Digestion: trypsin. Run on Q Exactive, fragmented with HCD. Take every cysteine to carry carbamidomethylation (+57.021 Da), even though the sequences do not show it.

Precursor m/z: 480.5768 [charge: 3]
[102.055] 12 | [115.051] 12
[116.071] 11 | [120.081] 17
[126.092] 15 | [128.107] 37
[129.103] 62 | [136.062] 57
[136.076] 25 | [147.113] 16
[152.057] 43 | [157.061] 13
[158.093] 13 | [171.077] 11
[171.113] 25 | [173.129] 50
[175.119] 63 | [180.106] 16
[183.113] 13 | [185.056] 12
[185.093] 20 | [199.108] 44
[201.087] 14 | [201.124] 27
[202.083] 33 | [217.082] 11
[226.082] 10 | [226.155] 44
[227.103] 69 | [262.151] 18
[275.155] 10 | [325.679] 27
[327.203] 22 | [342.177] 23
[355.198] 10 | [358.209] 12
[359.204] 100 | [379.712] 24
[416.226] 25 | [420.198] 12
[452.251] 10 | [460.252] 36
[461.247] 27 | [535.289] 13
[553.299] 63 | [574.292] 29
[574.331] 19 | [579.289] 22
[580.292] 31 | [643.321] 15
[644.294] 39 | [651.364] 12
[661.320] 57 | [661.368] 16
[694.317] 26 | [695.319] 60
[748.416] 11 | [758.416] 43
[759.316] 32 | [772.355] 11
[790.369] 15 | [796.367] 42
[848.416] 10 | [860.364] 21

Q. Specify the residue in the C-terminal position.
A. That is arginine (R).

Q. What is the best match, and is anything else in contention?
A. TPKPEPESNTPSR (confidence 0.99)

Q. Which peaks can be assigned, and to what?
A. 102.06 (immonium E) | 158.09 (y1-NH3) | 171.11 (a2) | 175.12 (y1) | 180.11 (y3^2) | 199.11 (b2) | 262.15 (y2) | 325.68 (b6^2) | 327.20 (b3) | 342.18 (y3-NH3) | 355.20 (internal KPE) | 359.20 (y3) | 452.25 (internal PKPE) | 460.25 (y4) | 535.29 (b5-H2O) | 553.30 (b5) | 574.29 (y5) | 643.32 (y6-H2O) | 644.29 (y6-NH3) | 772.36 (y7-H2O) | 790.37 (y7) | 848.42 (b8-H2O)

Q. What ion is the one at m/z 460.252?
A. Ion: y4. m/z: 460.252. Corresponds to the last 4 residues (TPSR), charge 1+.